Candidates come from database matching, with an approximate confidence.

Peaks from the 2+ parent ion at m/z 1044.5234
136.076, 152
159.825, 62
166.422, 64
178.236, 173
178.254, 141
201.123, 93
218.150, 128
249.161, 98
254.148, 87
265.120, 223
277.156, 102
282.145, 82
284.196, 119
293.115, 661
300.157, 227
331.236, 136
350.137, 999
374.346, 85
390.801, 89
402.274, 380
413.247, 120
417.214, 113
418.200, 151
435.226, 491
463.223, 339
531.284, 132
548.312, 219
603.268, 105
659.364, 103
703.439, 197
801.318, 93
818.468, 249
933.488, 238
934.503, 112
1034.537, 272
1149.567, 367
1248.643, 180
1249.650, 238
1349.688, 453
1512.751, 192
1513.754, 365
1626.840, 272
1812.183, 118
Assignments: 136.076 is imm Y, 201.123 is y2-NH3, 218.150 is y2, 249.161 is int. LY-CO, 265.120 is a2, 277.156 is int. LY, 282.145 is int. EGI-H2O, 284.196 is int. GIL, 293.115 is b2, 300.157 is int. EGI, 331.236 is y3, 350.137 is b3, 402.274 is y4, 435.226 is a4, 463.223 is b4, 703.439 is y7, 818.468 is y8, 933.488 is y9, 1034.537 is y10, 1149.567 is y11, 1248.643 is y12, 1249.650 is y12 isotope, 1349.688 is y13, 1512.751 is y14
Top candidate: YEGILYTVDTN(deam)DSTIALAK (0.99)
Chemical formula: C93H146N20O34; Precursor mass error: +0.6 ppm; Intensity explained: 72%; Backbone bonds with an ion: 14 of 18; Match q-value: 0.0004; Species: Caenorhabditis elegans; Precursor neutral mass: 2087.032 Da; Order not shown by the fragments: Y1-E2, S13-I15, A18-K19

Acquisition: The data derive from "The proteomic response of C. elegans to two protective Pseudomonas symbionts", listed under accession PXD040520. In terms of species, the sample is from Caenorhabditis elegans. Sample conditions: material: whole body; genotype: wild type; treatment: Pseudomonas lurida MYb11; time: 12 h post L4 (young adult); medium: peptone-free medium plates. The proteins were cleaved with trypsin. How were the spectra acquired? On Orbitrap Fusion Lumos, using HCD.